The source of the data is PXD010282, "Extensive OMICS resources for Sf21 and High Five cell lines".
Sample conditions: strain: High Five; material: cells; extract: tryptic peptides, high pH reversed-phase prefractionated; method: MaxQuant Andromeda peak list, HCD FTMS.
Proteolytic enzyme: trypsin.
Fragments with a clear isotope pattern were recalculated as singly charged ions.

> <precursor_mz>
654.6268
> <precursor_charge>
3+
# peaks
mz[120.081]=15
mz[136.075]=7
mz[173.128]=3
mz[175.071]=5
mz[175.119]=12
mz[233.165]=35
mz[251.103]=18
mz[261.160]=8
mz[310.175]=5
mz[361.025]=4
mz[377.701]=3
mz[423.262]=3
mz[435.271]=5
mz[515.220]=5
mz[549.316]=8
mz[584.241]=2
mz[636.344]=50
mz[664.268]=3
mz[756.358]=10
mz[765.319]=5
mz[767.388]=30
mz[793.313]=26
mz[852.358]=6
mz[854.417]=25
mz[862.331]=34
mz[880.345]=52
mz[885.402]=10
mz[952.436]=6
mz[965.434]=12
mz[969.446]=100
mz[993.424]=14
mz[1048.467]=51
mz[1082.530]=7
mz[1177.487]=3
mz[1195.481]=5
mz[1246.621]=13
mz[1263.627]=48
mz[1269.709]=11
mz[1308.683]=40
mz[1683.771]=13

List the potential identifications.
DYDRNESIN(deam)SMSNFLR
Confidence: secure

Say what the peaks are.
y8	969.446
b7	880.345
y5	636.344
internal-FL-CO	233.165
b7-H2O	862.331
y6	767.388
b6	793.313
y7	854.417
a2	251.103
imm. F	120.081
b8	993.424
y14	1683.771
a8	965.434
y1	175.119
internal-FL	261.160
y4	549.316
y9	1082.530
imm. Y	136.075
internal-DRNE	515.220
b10	1195.481
y3	435.271
a6	765.319
b10-H2O	1177.487
b5	664.268

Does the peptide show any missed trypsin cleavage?
Yes, 1; the enzyme did not cut after R4.

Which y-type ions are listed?
y1, y3, y4, y5, y6, y7, y8, y9 and y14.

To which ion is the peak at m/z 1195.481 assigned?
You are looking at b10 at m/z 1195.481, which corresponds to the first 10 residues (DYDRNESINS), charge 1+.

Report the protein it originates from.
Protein disulfide-isomerase A5 (LOC113493919, A0A7E5VHF2, Trichoplusia ni), residues 123 to 138.